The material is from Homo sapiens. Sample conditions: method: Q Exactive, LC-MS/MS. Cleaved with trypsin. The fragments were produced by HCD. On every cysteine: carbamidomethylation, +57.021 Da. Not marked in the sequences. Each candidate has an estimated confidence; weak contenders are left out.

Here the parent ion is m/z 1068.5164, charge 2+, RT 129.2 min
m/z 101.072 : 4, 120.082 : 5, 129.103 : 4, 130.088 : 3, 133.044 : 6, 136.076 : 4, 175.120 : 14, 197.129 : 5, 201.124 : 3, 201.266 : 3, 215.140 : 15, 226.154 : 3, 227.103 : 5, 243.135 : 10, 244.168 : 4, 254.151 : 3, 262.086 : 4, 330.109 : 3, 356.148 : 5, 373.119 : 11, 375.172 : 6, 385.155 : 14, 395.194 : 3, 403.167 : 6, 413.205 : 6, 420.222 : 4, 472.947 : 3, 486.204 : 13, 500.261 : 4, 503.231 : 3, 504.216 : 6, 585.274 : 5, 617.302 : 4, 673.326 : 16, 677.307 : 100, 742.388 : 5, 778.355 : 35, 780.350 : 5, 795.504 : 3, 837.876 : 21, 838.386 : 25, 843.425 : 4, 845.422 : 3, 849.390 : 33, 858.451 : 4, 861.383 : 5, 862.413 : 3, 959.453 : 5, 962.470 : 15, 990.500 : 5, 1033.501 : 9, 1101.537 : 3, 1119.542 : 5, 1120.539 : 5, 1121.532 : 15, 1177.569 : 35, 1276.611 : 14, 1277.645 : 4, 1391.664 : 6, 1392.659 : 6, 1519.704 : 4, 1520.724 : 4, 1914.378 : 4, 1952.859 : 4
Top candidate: IQ[+0.9840]CTLQDVGSALATPCSSAR
How sure: firm, 99%
Mods: deamidation on Q2; Elemental formula: C86H146N26O33S2; Calculated monoisotopic mass: 2134.9987 Da; Bond coverage: 13 of 19; Protein: Corrinoid adenosyltransferase MMAB (MMAB, Q96EY8); Location: 117-136; Organism: Homo sapiens; Observed mass: 2135.018 Da; Residues whose order the peaks leave open: I1-Q2, D7-V8, S10-A11, P15-C16, S17-A19
Annotation: immonium Q (101.07), immonium C(cam) (133.04), y1 (175.12), a2 (215.14), b2 (243.14), internal CT (262.09), a3 (375.17), b3-18 (385.16), b3 (403.17), y4 (420.22), b4-18 (486.20), internal CTLQ (503.23), b4 (504.22), b5 (617.30), y6 (677.31), y7 (778.36), y8 (849.39), b8 (959.45), y9 (962.47), y11 (1120.54), y12 (1177.57), y14 (1391.66), y14+i (1392.66)